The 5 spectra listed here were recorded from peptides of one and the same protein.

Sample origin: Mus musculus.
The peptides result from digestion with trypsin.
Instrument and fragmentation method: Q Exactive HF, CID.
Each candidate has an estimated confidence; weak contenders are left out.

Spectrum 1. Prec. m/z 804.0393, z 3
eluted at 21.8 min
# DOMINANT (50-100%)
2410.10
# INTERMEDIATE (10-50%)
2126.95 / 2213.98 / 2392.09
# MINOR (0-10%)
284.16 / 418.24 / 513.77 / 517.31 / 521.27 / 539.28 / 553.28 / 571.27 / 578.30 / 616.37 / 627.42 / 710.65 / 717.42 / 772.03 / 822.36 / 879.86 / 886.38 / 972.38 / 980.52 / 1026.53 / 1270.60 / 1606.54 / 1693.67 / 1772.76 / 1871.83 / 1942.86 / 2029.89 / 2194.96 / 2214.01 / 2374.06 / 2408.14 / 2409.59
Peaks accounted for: [(418.24, "y4"), (517.31, "y5 +V"), (616.37, "y6 +V"), (717.42, "y7 +T"), (1026.53, "y10 +DGH"), (513.77, "y10^2+"), (578.30, "y11^2+ +E"), (1270.60, "y12 +D"), (822.36, "y15^2+ +EDE"), (1772.76, "y16 +E"), (1871.83, "y17 +V"), (1942.86, "y18 +A"), (2029.89, "y19 +S"), (2126.95, "y20 +P"), (2213.98, "y21 +S"), (284.16, "b3 +PVS"), (539.28, "b6 +PSA"), (1693.67, "b16"), (521.27, "b6-H2O"), (2410.10, "precursor")]
Candidate sequences:
  PVSPSAVEEDEDEDGHTVVATAR: 99%

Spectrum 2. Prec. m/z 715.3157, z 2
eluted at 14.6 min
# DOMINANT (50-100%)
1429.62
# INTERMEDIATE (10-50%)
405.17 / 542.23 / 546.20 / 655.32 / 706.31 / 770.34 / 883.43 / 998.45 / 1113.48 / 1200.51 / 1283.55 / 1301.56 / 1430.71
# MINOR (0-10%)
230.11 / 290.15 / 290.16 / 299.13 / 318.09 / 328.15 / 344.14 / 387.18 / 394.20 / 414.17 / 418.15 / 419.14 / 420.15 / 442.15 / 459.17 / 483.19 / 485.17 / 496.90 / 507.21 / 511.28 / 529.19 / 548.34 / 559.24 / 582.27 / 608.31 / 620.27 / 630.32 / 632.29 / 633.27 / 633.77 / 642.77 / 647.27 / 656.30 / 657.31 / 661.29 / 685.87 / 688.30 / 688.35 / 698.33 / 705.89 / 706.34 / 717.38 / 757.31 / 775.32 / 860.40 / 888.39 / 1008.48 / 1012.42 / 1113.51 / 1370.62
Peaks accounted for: [(290.15, "y2 +DR"), (405.17, "y3 +D"), (542.23, "y4 +H"), (655.32, "y5 +L"), (770.34, "y6 +D"), (883.43, "y7 +L"), (998.45, "y8 +D"), (1113.48, "y9 +D"), (1200.51, "y10 +S"), (1301.56, "y11 +T"), (230.11, "b3 +GAT"), (775.32, "b8"), (888.39, "b9 +L"), (1283.55, "y11-H2O"), (642.77, "y11-NH3^2+"), (299.13, "b4-H2O"), (414.17, "b5-H2O"), (529.19, "b6-H2O"), (757.31, "b8-H2O"), (860.40, "a9"), (706.31, "precursor-H2O^2+"), (1429.62, "precursor"), (459.17, "DDLD internal")]
Candidate sequences:
  GATSDDLDLHDDR: 99%

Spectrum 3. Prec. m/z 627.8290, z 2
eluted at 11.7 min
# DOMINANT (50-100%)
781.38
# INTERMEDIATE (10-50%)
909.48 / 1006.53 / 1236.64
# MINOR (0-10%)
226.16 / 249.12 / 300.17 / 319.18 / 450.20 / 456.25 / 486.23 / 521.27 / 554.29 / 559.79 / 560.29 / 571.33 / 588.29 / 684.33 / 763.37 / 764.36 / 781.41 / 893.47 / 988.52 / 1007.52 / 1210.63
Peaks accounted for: [(521.27, "y5"), (684.33, "y6 +Y"), (781.38, "y7 +P"), (909.48, "y8 +K"), (1006.53, "y9 +P"), (554.29, "y10^2+ +T"), (249.12, "b2 +FT"), (571.33, "b5 +PKP"), (763.37, "y7-H2O"), (764.36, "y7-NH3"), (988.52, "y9-H2O"), (456.25, "b4-H2O"), (226.16, "PK internal")]
Candidate sequences:
  FTPKPYTSSAR: 99%

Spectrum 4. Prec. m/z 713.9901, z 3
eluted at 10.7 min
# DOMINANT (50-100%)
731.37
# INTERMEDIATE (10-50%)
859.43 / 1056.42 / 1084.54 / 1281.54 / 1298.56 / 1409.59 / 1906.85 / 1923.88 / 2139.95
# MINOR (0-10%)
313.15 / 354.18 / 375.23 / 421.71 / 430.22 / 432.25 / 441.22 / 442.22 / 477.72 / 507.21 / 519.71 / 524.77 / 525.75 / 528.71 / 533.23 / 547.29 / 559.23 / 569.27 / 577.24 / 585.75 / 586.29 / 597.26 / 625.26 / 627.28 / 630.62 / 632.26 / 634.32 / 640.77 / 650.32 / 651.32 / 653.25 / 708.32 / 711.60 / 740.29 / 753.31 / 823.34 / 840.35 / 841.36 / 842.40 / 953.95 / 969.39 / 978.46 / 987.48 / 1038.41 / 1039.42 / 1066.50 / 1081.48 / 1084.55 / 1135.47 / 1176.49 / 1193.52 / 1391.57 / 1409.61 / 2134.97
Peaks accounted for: [(375.23, "y3 +SLR"), (432.25, "y4 +G"), (547.29, "y5 +N[Deamidated]"), (634.32, "y6 +S"), (731.37, "y7 +P"), (859.43, "y8 +Q"), (430.22, "y8^2+"), (987.48, "y9 +Q"), (1084.54, "y10 +P"), (586.29, "y11^2+ +S"), (650.32, "y12^2+ +Q"), (1923.88, "y18"), (653.25, "b6"), (740.29, "b7 +S"), (969.39, "b9 +TQ"), (1056.42, "b10 +S"), (528.71, "b10^2+"), (577.24, "b11^2+ +P"), (1281.54, "b12 +Q"), (1409.59, "b13 +Q"), (842.40, "y8-NH3"), (1906.85, "y18-NH3"), (1038.41, "b10-H2O"), (519.71, "b10-H2O^2+"), (1135.47, "b11-H2O"), (632.26, "b12-H2O^2+"), (1391.57, "b13-H2O"), (625.26, "a6"), (708.32, "precursor-NH3^3+"), (2139.95, "precursor"), (354.18, "PQQ internal")]
Candidate sequences:
  SEPSDHSTQSPQQPSN[Deamidated]GSLR: 99%

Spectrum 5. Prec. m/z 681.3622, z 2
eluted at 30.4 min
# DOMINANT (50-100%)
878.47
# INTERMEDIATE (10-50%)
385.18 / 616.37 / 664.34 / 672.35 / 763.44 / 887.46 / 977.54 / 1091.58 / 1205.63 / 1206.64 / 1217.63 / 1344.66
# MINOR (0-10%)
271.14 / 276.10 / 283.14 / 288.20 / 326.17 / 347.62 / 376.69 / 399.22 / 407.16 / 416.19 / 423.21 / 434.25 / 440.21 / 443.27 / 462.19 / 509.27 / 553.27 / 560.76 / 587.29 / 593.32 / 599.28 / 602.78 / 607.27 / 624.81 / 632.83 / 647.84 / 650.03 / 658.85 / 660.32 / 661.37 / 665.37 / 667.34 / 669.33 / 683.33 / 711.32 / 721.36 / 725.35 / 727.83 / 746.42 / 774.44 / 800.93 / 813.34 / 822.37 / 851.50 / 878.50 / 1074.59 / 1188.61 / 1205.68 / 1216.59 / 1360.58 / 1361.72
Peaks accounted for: [(288.20, "y2 +IR"), (616.37, "y5 +TNI"), (763.44, "y6 +F"), (878.47, "y7 +D"), (977.54, "y8 +V"), (1091.58, "y9 +N"), (1205.63, "y10 +N"), (271.14, "b2 +[Carbamidomethyl]-VN"), (385.18, "b3 +N"), (599.28, "b5 +VD"), (746.42, "y6-NH3"), (1188.61, "y10-NH3"), (672.35, "precursor-H2O^2+"), (1361.72, "precursor")]
Candidate sequences:
  [Carbamidomethyl]-VNNVDFTNIIR: 90%

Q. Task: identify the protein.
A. Tight junction protein 1 (Tjp1, P39447).